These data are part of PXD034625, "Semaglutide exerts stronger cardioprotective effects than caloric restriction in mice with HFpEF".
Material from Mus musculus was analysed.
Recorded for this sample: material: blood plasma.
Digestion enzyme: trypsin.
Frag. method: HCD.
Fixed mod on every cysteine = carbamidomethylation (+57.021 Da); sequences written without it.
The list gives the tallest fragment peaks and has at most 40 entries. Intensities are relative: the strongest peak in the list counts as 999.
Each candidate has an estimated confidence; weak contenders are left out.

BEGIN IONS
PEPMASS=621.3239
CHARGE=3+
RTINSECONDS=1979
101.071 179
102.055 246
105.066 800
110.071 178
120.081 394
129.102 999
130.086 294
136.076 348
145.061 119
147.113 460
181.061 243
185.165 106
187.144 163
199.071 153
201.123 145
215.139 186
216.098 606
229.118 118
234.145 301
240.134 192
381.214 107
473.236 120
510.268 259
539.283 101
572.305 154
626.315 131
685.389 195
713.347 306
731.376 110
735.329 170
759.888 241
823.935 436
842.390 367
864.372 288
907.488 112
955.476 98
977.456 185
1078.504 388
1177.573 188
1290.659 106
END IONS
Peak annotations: y1 +K 147.113, y2 +S 234.145, y3 +F 381.214, y5 +GT 539.283, y6 +S 626.315, y7 +S 713.347, y8 +E[+21.9819] 864.372, y9 +I 977.456, y10 +T 1078.504, y11 +V 1177.573, y12 +L 1290.659, y14²⁺ +EV 759.888, y15²⁺ +K 823.935, b2 +SQ 216.098, b4 +KE 473.236, b5 +V 572.305, b6 +L 685.389, y1-H2O 129.102, y1-NH3 130.086, b2-NH3 199.071, internal-SG 145.061, internal-TI-CO 187.144, internal-VT 201.123, internal-TI 215.139, internal-EV 229.118, Q immonium 101.071, E immonium 102.055, F immonium 120.081
Interpretation: SQKEVLVTIESSGTFSK and a sodium ion in place of a proton (+21.982 Da), position not fixed by the fragments (90%)
Protein: Pregnancy zone protein (Pzp, Q61838)